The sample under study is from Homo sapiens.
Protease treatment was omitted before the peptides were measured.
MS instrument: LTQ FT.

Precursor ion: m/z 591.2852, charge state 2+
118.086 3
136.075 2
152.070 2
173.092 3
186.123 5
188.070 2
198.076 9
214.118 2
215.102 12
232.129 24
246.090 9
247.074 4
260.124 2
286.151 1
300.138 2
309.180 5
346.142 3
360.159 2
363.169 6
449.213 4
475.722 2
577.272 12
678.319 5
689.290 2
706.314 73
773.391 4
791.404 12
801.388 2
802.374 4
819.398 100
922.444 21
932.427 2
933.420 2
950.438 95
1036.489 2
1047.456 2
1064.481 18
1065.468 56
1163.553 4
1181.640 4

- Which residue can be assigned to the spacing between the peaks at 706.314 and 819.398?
  Peak-to-peak difference 113.084; matches leucine or isoleucine (L/I), residue mass 113.084.

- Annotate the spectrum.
  y1 at 118.086, y2 at 232.129, y3 at 363.169, b2 at 286.151, b3 at 449.213, b4 at 577.272, b5 at 706.314, b6 at 819.398, b7 at 950.438, b7++ at 475.722, b8 at 1064.481, y2-H2O at 214.118, y2-NH3 at 215.102, y3-NH3 at 346.142, b5-NH3 at 689.290, b6-H2O at 801.388, b6-NH3 at 802.374, b7-H2O at 932.427, b7-NH3 at 933.420, b8-NH3 at 1047.456, a5 at 678.319, a6 at 791.404, a7 at 922.444, a8 at 1036.489, internal-MN at 246.090, imm(Y) at 136.075

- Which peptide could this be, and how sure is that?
  REYQELMNV
Certainty: secure

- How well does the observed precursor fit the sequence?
  The calculated m/z is 591.2846, so the error is +1.0 ppm.